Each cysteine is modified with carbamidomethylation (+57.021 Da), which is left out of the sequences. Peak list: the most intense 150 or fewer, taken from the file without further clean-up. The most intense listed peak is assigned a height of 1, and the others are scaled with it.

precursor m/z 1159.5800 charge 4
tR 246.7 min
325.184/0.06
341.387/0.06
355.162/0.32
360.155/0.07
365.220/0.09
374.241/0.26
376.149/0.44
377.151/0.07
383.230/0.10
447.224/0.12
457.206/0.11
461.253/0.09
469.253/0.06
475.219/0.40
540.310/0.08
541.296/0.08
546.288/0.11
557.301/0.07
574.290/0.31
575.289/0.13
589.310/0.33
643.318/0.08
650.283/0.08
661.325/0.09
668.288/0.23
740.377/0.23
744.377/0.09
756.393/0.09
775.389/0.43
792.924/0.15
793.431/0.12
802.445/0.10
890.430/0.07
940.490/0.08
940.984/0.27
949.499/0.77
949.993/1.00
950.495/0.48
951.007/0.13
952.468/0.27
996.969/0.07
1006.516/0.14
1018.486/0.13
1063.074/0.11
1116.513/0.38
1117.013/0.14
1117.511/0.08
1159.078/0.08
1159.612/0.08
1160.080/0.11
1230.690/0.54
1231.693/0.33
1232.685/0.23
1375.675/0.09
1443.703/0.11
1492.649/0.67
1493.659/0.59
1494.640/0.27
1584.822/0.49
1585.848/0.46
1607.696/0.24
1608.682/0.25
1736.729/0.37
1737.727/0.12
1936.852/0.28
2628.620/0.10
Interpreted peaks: int. DPF (360.155), int. DYP (376.149), int. DYP isotope (377.151), int. PVVS (383.230), y_3 (461.253), int. DYPV (475.219), b_10-H2O++ (557.301), y_5 (589.310), y_6 (775.389), y_7 (890.430), y_19++ (1116.513), y_19++ isotope (1117.013), y_19++ 2nd isotope (1117.511), y_12 (1492.649), y_12 isotope (1493.659), y_13 (1607.696), y_14 (1736.729), y_14 isotope (1737.727), y_16 (1936.852)
Plausible peptides:
1) SRYISPDQLADLYKSFIKDYPVVSIEDPFDQDDWGAWQK [tentative, 60%]
2) other [tentative, 40%]

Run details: Sampled organism(s): Homo sapiens. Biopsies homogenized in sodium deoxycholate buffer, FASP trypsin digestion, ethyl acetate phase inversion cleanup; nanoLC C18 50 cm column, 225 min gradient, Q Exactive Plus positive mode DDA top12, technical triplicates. Sample conditions: material: colon mucosa biopsy (sigmoid); clinical group: healthy control; method: nanoLC C18, Q Exactive Plus, positive DDA, label-free. Fragmentation was carried out by HCD.